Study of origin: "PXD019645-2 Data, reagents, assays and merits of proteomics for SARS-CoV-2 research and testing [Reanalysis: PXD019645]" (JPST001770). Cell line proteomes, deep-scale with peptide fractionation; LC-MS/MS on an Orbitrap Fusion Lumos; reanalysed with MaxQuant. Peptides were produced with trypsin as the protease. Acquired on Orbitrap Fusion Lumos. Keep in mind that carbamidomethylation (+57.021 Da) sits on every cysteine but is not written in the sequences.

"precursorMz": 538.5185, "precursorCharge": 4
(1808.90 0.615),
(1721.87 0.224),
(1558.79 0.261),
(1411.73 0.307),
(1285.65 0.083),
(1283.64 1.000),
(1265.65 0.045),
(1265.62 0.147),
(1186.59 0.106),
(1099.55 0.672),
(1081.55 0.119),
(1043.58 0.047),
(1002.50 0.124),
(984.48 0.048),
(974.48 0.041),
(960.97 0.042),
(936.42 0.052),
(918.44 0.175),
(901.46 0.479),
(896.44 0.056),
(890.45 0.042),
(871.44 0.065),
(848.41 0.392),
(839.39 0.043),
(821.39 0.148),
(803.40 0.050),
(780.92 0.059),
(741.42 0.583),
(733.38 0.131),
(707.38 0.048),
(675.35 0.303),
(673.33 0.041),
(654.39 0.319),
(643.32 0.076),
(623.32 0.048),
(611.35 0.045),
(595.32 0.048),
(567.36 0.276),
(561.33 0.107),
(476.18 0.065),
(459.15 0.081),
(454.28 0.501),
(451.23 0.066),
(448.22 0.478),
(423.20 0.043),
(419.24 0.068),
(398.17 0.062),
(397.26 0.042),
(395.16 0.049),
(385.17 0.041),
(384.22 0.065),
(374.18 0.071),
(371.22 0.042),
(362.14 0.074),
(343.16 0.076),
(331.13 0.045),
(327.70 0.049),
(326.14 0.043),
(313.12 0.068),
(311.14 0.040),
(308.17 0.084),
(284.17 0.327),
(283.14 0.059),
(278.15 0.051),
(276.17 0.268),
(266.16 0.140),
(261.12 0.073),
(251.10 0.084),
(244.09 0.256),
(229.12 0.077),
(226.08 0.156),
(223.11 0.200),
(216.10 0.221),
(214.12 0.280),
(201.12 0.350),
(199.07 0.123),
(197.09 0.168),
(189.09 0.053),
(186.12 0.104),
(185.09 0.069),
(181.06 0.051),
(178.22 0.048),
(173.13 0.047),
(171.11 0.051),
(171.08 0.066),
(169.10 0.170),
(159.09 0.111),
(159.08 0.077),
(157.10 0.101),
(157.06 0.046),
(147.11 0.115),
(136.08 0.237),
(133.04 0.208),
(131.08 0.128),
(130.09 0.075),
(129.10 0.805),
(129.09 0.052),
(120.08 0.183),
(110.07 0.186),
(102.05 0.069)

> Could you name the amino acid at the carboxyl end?
K = lysine.

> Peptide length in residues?
Residue count: 19.

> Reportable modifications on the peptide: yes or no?
No, none to report.

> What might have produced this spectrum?
VNESYFKPSPTCSSIGLHK
ID confidence: near certain

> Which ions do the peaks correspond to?
147.11 y(1), 284.17 y(2), 397.26 y(3), 454.28 y(4), 567.36 y(5), 654.39 y(6), 327.70 y(6)(2+), 741.42 y(7), 371.22 y(7)(2+), 901.46 y(8), 451.23 y(8)(2+), 1002.50 y(9), 1099.55 y(10), 1186.59 y(11), 1283.64 y(12), 1411.73 y(13), 1558.79 y(14), 1721.87 y(15), 1808.90 y(16), 214.12 b(2), 343.16 b(3), 129.10 y(1)-18, 130.09 y(1)-17, 266.16 y(2)-18, 984.48 y(9)-18, 1081.55 y(10)-18, 1265.62 y(12)-18, 896.44 y(16)-17(2+), 197.09 b(2)-17, 326.14 b(3)-17, 186.12 a(2), 157.10 int(PS-28), 171.11 int(IG), 173.13 int(SI-28), 185.09 int(PS), 201.12 int(SI), 223.11 int(SY-28), 226.08 int(NE-18), 244.09 int(NE), 251.10 int(SY), 276.17 int(FK), 283.14 int(YF-28), 308.17 int(GLH), 311.14 int(YF), 313.12 int(NES-18), 331.13 int(NES), 398.17 int(SYF), 102.05 imm(E), 110.07 imm(H), 120.08 imm(F), 133.04 imm(C(cam)), 136.08 imm(Y)

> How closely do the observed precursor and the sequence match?
The m/z should be 538.5189 in theory, so the error is -0.8 ppm.

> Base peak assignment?
The peak at m/z 1283.64 belongs to y(12), i.e. the last 12 residues (PSPTCSSIGLHK), charge 1+.

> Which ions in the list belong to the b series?
b2 and b3.